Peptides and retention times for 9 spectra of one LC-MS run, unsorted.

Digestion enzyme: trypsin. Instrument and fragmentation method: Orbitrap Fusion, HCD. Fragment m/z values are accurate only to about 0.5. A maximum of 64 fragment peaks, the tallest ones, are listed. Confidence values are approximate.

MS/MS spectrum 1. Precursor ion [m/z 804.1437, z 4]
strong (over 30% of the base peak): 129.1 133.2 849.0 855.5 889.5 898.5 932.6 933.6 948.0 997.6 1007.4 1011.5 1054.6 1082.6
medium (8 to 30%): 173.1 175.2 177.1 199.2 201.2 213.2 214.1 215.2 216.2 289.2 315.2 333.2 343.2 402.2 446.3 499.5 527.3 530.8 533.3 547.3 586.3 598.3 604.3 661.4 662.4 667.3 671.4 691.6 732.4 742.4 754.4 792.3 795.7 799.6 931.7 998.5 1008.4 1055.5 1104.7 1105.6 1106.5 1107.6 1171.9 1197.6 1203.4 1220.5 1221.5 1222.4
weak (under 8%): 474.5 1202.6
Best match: KWTDQSGQDRYTTEVVVNVGGTMQMLGGR (99%)
Ions assigned: [(948.0, "b16²⁺"), (898.5, "b15²⁺"), (1007.4, "y10"), (849.0, "b14²⁺"), (1054.6, "b18²⁺"), (997.6, "b17²⁺"), (889.5, "b15-H2O²⁺ or y25-H2O³⁺"), (1008.4, "y10+i"), (661.4, "y6"), (792.3, "y7"), (175.2, "y1"), (289.2, "y3"), (214.1, "y2-H2O"), (533.3, "y5"), (1220.5, "y12"), (402.2, "y4"), (662.4, "y6+i"), (1221.5, "y12+i"), (315.2, "b2")]
RT: 68.7 min

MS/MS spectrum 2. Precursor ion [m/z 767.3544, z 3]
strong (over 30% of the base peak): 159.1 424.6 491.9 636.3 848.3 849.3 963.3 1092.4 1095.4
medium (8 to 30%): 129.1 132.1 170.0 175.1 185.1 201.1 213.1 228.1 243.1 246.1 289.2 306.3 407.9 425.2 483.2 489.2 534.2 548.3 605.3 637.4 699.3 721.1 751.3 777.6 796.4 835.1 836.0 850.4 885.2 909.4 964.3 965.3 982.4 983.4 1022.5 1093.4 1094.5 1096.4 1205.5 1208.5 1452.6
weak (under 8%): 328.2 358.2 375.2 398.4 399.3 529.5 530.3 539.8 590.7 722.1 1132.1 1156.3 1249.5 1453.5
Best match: WPLAHMMDLLEDPDFNEAR (98%)
Ions assigned: [(848.3, "y7"), (636.3, "y5"), (159.1, "immonium W"), (1095.4, "b9"), (849.3, "y7+i"), (424.6, "y7²⁺"), (491.9, "b8²⁺"), (963.3, "y8"), (1092.4, "y9"), (982.4, "b8"), (751.3, "y6"), (1093.4, "y9+i"), (1096.4, "b9+i"), (228.1, "y2-H2O"), (548.3, "b9²⁺"), (637.4, "y5+i"), (175.1, "y1"), (489.2, "y4"), (1208.5, "b10"), (983.4, "b8+i"), (1452.6, "b12"), (246.1, "y2"), (1205.5, "y10"), (1453.5, "b12+i"), (358.2, "y3-NH3"), (375.2, "y3")]
RT: 97.7 min

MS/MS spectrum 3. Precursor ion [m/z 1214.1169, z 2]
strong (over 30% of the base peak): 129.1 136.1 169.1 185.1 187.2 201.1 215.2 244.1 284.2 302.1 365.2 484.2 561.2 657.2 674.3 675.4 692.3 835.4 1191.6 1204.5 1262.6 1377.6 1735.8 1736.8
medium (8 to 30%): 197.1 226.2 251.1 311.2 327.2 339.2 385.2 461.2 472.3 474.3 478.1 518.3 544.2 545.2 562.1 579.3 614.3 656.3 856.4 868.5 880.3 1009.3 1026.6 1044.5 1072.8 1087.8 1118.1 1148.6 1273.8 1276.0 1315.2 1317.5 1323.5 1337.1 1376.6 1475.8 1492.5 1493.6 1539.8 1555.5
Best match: TISYNLPVYNAFGMIEQEIPK (99%)
Ions assigned: [(1735.8, "y15"), (244.1, "y2"), (1736.8, "y15+i"), (136.1, "immonium Y"), (129.1, "y1-H2O"), (561.2, "b5-H2O"), (187.2, "a2"), (1191.6, "y10"), (1262.6, "y11"), (692.3, "b6"), (284.2, "b3-H2O"), (215.2, "b2"), (674.3, "b6-H2O"), (302.1, "b3"), (197.1, "b2-H2O"), (579.3, "b5"), (226.2, "y2-H2O"), (868.5, "y15²⁺"), (856.4, "y7"), (614.3, "y5"), (1376.6, "y12"), (339.2, "y3-H2O"), (1026.6, "y9-H2O"), (1044.5, "y9"), (1539.8, "y13"), (1148.6, "b10-NH3")]
RT: 111.7 min

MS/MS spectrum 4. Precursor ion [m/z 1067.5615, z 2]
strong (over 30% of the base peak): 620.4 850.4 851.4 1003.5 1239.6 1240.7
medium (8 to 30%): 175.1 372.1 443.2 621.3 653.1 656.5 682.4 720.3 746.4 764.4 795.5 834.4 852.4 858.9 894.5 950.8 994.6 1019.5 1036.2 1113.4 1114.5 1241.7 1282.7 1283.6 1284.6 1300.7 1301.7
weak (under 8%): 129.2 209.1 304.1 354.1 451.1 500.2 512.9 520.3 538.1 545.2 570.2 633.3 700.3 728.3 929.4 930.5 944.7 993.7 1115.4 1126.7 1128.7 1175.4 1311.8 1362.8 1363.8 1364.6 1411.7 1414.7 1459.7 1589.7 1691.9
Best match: YAHAGGYNPPIVVIHGNQVK (99%)
Ions assigned: [(1300.7, "y12"), (834.4, "b8"), (372.1, "b3"), (894.5, "y8"), (682.4, "y6"), (1301.7, "y12+i"), (795.5, "y7"), (443.2, "b4"), (950.8, "y18²⁺"), (720.3, "b7"), (994.6, "b19²⁺"), (500.2, "b5"), (1414.7, "y13"), (129.2, "y1-H2O"), (993.7, "y9"), (545.2, "y5"), (1589.7, "b15"), (354.1, "b3-H2O"), (1691.9, "y16")]
RT: 29.6 min

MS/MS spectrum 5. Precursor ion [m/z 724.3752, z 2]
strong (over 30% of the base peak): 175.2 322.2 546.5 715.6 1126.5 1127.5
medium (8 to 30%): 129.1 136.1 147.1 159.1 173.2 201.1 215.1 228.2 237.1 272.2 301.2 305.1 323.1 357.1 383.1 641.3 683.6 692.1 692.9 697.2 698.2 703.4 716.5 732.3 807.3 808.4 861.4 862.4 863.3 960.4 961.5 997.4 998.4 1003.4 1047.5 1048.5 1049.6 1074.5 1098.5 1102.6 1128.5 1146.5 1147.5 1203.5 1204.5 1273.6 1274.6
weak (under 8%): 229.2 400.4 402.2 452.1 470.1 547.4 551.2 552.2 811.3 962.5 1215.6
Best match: AGVEAGRGLWEFR (99%)
Ions assigned: [(322.2, "y2"), (1126.5, "b11"), (1127.5, "b11+i"), (715.6, "prec-H2O²⁺"), (175.2, "y1"), (546.5, "y9²⁺"), (129.1, "b2"), (1074.5, "y9-NH3"), (159.1, "immonium W"), (357.1, "b4"), (1273.6, "b12"), (228.2, "b3"), (807.3, "y6"), (305.1, "y2-NH3"), (1274.6, "b12+i"), (732.3, "y5-H2O"), (641.3, "b7"), (997.4, "b10"), (400.4, "a5"), (811.3, "b9")]
RT: 42.6 min

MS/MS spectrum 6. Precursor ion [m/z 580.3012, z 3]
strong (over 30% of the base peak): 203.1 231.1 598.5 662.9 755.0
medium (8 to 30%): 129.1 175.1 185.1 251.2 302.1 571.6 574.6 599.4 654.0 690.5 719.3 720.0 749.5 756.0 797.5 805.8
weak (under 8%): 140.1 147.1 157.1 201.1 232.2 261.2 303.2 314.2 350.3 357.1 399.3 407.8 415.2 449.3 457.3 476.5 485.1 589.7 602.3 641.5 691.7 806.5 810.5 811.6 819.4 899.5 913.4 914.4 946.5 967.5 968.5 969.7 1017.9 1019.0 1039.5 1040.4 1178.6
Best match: TEALEPFHPDRIASR (99%)
Ions assigned: [(755.0, "y13²⁺"), (598.5, "y10²⁺"), (231.1, "b2"), (203.1, "a2"), (662.9, "y11²⁺"), (302.1, "b3"), (719.3, "y12²⁺"), (797.5, "y7-NH3"), (654.0, "y11-H2O²⁺"), (175.1, "y1"), (574.6, "prec-H2O³⁺"), (157.1, "y1-H2O"), (407.8, "y7²⁺"), (641.5, "b6"), (476.5, "y8²⁺"), (819.4, "y14²⁺"), (602.3, "y5"), (810.5, "y14-H2O²⁺"), (415.2, "b4")]
RT: 29.6 min

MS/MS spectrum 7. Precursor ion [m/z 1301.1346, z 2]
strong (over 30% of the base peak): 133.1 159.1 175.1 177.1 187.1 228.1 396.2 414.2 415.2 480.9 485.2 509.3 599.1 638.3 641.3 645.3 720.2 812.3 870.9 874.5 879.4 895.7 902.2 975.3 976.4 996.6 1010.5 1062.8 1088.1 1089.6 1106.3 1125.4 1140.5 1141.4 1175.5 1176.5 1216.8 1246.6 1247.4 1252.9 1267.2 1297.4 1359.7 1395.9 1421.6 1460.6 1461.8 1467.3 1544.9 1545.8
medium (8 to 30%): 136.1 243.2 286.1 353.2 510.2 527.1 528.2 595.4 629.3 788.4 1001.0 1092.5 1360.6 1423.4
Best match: EGVEIQNENQTLASITFQNYFR (98%)
Ions assigned: [(975.3, "y7"), (1246.6, "y10"), (1175.5, "y9"), (175.1, "y1"), (976.4, "y7+i"), (159.1, "a2"), (485.2, "y3"), (1247.4, "y10+i"), (1460.6, "y12"), (187.1, "b2"), (1359.7, "y11"), (599.1, "y4"), (638.3, "b6-H2O"), (874.5, "y6"), (528.2, "b5"), (286.1, "b3"), (1360.6, "y11+i"), (136.1, "immonium Y")]
RT: 98.8 min

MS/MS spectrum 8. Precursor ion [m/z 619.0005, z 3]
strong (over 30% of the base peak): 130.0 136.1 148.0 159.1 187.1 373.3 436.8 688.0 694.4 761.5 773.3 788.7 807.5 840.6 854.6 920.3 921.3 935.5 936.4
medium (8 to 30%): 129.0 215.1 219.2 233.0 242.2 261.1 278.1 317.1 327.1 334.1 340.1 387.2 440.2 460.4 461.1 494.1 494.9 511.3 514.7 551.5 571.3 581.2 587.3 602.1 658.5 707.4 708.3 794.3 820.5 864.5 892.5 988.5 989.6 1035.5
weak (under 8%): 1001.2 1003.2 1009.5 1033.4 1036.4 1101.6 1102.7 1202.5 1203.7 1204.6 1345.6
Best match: AGIIRPVLDPARDFWE (99%)
Ions assigned: [(935.5, "b9"), (920.3, "y7"), (159.1, "immonium W"), (148.0, "y1"), (807.5, "y13²⁺"), (130.0, "y1-H2O"), (688.0, "b13²⁺"), (854.6, "b15²⁺"), (761.5, "b14²⁺"), (936.4, "b9+i"), (921.3, "y7+i"), (129.0, "b2"), (707.4, "b7"), (892.5, "y15²⁺"), (242.2, "b3"), (820.5, "b8"), (1035.5, "y8"), (334.1, "y2"), (511.3, "b5"), (327.1, "a4"), (1036.4, "y8+i")]
RT: 73.4 min

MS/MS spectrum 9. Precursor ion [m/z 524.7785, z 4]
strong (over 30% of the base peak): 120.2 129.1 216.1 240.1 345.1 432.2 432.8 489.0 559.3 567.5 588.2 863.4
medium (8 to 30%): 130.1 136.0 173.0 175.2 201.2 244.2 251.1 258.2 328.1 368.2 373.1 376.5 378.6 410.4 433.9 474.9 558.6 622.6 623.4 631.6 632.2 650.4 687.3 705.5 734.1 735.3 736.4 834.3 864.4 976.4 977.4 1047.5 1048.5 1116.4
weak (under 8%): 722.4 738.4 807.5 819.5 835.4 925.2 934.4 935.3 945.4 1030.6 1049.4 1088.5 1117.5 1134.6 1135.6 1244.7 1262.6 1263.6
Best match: LHAHYLQLASQFVSQEKP (99%)
Ions assigned: [(489.0, "b8²⁺"), (588.2, "y5"), (432.2, "b7²⁺"), (120.2, "immonium F"), (863.4, "b7"), (567.5, "b10²⁺"), (687.3, "y6"), (705.5, "b12²⁺"), (136.0, "immonium Y"), (244.2, "y2"), (976.4, "b8"), (735.3, "b6"), (251.1, "b2"), (632.2, "b11²⁺"), (1047.5, "b9"), (864.4, "b7+i"), (834.3, "y7"), (977.4, "b8+i"), (1048.5, "b9+i"), (373.1, "y3"), (368.2, "b6²⁺"), (736.4, "b6+i"), (819.5, "y14²⁺"), (1134.6, "b10"), (1262.6, "b11"), (738.4, "y13²⁺"), (1135.6, "b10+i"), (945.4, "y8-NH3"), (1244.7, "b11-H2O"), (1030.6, "b9-NH3"), (1263.6, "b11+i")]
RT: 50.8 min